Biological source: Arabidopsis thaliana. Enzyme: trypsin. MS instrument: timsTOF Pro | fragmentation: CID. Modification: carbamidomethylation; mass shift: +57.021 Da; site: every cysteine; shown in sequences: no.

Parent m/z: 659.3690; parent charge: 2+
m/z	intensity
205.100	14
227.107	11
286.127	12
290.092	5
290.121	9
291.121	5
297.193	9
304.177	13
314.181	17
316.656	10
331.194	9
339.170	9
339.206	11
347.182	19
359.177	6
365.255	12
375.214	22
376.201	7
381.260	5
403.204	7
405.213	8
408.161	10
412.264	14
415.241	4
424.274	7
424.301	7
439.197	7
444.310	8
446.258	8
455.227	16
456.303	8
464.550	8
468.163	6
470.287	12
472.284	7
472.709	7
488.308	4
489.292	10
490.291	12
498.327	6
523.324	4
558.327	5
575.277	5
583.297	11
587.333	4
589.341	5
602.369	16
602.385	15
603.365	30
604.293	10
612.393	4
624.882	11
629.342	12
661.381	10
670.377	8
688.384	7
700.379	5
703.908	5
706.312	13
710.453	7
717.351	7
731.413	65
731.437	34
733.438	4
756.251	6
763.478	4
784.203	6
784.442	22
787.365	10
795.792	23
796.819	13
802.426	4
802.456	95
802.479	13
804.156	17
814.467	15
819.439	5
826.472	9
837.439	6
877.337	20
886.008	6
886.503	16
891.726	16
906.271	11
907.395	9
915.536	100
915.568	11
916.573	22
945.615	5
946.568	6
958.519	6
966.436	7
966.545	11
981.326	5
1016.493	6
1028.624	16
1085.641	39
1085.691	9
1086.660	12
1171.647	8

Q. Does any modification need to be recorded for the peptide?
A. Negative.

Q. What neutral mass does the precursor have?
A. Applying (m/z − 1.00728) × 2 yields 1316.723 Da.

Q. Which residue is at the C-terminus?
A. R, that is, arginine.

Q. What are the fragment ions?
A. 376.201 y3 +NSR, 489.292 y4 +I, 602.369 y5 +I, 731.413 y6 +E, 802.456 y7 +A, 915.536 y8 +L, 1028.624 y9 +L, 1085.641 y10 +G, 290.121 b3 +TMG, 403.204 b4 +L, 587.333 b6 +LA, 359.177 y3-NH3, 784.442 y7-H2O, 205.100 a2, 415.241 internal MGLL

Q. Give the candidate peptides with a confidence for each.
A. TMGLLAEIINSR [high]